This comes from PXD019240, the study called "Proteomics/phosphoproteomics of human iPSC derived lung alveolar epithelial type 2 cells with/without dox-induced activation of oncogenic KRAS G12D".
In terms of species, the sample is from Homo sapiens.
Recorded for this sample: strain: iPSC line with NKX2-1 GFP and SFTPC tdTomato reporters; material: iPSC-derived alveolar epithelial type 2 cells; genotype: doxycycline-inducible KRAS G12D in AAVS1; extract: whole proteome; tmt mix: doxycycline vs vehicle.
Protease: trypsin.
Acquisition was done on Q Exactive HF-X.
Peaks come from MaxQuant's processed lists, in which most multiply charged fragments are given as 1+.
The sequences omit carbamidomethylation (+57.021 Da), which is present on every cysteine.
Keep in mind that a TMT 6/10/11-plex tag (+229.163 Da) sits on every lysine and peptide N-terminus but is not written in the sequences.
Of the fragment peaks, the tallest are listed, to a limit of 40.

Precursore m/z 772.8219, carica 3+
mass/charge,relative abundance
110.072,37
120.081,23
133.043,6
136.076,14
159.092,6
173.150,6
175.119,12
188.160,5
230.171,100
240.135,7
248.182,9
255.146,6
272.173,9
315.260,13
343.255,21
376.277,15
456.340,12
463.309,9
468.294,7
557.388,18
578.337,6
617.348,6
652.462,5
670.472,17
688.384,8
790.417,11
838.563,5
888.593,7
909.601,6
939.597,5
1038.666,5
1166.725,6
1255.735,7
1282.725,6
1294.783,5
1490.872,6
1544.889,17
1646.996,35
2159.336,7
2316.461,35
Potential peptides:
1. IITIPAALQQVKNPVPR [99%]
Mods: only the fixed ones | Bonds covered: 13 of 16 | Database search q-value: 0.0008 | Taxon: Homo sapiens | Measured neutral mass: 2315.444 Da | Residues the ladder does not order: P5-A6, K12-N13, P14-V15
Peak identities: 175.119 y1, 272.173 y2, 468.294 y4, 939.597 y6, 1038.666 y7, 1166.725 y8, 1294.783 y9, 1646.996 y13, 343.255 b1, 456.340 b2, 557.388 b3, 670.472 b4, 838.563 b6, 909.601 b7, 255.146 y2-NH3, 652.462 b4-H2O, 315.260 a1, 2316.461 precursor, 240.135 PAA internal, 230.171 cleaved tag